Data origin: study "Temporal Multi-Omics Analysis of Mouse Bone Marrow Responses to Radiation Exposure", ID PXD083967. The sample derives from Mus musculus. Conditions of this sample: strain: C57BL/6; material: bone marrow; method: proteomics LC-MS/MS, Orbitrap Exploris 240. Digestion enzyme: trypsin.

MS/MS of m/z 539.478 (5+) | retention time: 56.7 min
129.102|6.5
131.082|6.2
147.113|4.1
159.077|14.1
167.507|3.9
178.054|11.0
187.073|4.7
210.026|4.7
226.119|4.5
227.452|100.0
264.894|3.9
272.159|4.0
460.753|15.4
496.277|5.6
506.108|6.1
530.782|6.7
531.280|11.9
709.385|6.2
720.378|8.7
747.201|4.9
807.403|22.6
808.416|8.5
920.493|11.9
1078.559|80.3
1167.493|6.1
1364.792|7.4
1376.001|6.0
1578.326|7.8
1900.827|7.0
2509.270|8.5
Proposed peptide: DALANAAGHLDDLPGALSALSDLHAHK (confidence 90%)
Mods: none
Theoretical neutral mass: 2692.3569 Da
Intensity explained: 52%
Cleavages seen: 7 of 26
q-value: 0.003
Precursor neutral mass: 2692.354 Da
Termini: one end was not made by the enzyme
Residues whose order the peaks leave open: D1-A2, L3-L17, D22-H26
Fragment matches: 129.102 is y1-H2O | 147.113 is y1 | 159.077 is a2 | 187.073 is b2 | 226.119 is int. PGA | 272.159 is a3 | 460.753 is y8++ | 496.277 is y9++ | 530.782 is y10-H2O++ | 531.280 is y10-NH3++ | 720.378 is y6 | 807.403 is y7 | 808.416 is b17++ | 920.493 is y8 | 1078.559 is y10